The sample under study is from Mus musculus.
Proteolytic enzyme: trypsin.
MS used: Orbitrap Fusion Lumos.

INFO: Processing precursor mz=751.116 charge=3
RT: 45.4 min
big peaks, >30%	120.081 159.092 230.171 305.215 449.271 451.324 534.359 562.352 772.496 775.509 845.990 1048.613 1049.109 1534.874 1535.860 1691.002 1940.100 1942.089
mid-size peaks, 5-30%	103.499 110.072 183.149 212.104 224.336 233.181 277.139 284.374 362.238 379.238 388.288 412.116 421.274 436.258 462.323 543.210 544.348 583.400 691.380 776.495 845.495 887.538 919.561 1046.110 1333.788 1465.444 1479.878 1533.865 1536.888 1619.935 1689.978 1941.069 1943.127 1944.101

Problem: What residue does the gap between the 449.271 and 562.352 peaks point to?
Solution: The residue mass of leucine or isoleucine (L/I) is 113.084, which matches the gap of 113.081.

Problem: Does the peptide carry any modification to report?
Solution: Yes. Mods: a TMTpro tag on the N-terminus and a TMTpro tag on K14.

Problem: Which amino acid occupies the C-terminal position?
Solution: Lysine, K.

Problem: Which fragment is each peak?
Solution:
451.32: y1+
775.51: y4+
1689.98: y11+
845.50: y11++
362.24: b1+
449.27: b2+
562.35: b3+
772.50: b5+
919.56: b6+
544.35: b3-H2O+
421.27: a2+
534.36: a3+
120.08: imm F
159.09: imm W
305.22: tag ion
845.99: y11++ M+1

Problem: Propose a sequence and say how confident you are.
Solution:
- [+304.2071]-GSIPIFWSQRPNLK[+304.2071] (high)

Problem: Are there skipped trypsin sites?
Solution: Missed sites: 0.